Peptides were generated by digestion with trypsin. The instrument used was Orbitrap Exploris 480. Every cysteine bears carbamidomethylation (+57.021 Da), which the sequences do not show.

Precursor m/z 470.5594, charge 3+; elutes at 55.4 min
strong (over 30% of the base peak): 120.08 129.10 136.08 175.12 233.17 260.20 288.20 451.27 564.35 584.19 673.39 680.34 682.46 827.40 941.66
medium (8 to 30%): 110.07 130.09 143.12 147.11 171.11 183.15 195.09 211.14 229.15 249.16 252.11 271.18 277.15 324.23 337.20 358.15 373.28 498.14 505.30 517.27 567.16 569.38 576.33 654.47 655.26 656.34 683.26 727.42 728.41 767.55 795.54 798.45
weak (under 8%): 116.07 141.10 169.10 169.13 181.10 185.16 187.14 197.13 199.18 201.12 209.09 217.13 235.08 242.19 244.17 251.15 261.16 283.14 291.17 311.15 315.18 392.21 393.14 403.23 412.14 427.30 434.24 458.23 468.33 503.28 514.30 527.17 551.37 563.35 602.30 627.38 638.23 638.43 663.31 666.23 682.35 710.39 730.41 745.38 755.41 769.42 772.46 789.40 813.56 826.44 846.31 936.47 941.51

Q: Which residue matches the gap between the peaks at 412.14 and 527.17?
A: A residue mass of 115.03, that of aspartate (D), matches the observed gap of 115.03.

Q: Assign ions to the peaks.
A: [(175.12, "y1 +R"), (288.20, "y2 +L"), (451.27, "y3 +Y"), (564.35, "y4 +L"), (252.11, "b2 +NH"), (412.14, "b3 +C"), (527.17, "b4 +D"), (584.19, "b5 +G"), (683.26, "b6 +V"), (846.31, "b7 +Y"), (271.18, "y2-17"), (434.24, "y3-17"), (710.39, "y5-17"), (235.08, "b2-17"), (567.16, "b5-17"), (666.23, "b6-17"), (655.26, "a6"), (110.07, "immonium H"), (136.08, "immonium Y")]

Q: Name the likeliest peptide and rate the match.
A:
1. NHCDGVYLYLR (99%)